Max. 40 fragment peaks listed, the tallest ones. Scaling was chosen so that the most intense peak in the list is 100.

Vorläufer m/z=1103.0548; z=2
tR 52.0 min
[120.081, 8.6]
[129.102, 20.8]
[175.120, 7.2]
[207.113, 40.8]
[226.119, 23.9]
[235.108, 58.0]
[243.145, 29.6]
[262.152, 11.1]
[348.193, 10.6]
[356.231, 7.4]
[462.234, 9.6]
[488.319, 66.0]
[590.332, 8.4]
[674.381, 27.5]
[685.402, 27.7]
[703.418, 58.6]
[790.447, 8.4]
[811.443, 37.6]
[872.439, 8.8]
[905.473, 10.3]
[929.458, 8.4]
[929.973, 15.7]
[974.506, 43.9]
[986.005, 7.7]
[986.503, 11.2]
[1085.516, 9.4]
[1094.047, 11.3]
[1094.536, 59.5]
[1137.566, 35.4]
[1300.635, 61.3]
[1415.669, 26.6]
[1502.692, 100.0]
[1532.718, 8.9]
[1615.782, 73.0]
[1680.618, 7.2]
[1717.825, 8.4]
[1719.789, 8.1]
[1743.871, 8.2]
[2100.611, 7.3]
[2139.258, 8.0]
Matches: {"SFLNKLSDYYYHADLLSR": 0.99}
PTMs: none
Precursor error: +2.2 ppm
Explained intensity: 88%
Bonds covered: 14 of 17
Protein match: Oxysterol-binding protein-related protein 5 (OSBPL5, Q9H0X9)
Protein positions: 398-415
Protein's organism: Homo sapiens
Observed mass: 2204.095 Da
Order not fixed by the main ion series: S1-F2, A13-D14
Peak identities: {"y(1) +R": 175.120, "y(2) +S": 262.152, "y(4) +LL": 488.319, "y(6) +AD": 674.381, "y(7) +H": 811.443, "y(8) +Y": 974.506, "y(9) +Y": 1137.566, "y(10) +Y": 1300.635, "y(11) +D": 1415.669, "y(12) +S": 1502.692, "y(13) +L": 1615.782, "y(14) +K": 1743.871, "y(14)^2+": 872.439, "y(15)^2+ +N": 929.458, "y(16)^2+ +L": 986.005, "b(2) +SF": 235.108, "b(3) +L": 348.193, "b(4) +N": 462.234, "b(5) +K": 590.332, "b(6) +L": 703.418, "b(7) +S": 790.447, "b(8) +D": 905.473, "b(6)-H2O": 685.402, "a(2)": 207.113, "p-H2O^2+": 1094.047, "p-NH3^2+": 1094.536, "internal NK": 243.145, "internal LNK": 356.231, "imm F": 120.081, "y(16)^2+ M+1": 986.503}

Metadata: The material is from Homo sapiens. Digestion protease: trypsin. Peptide fragmentation: HCD.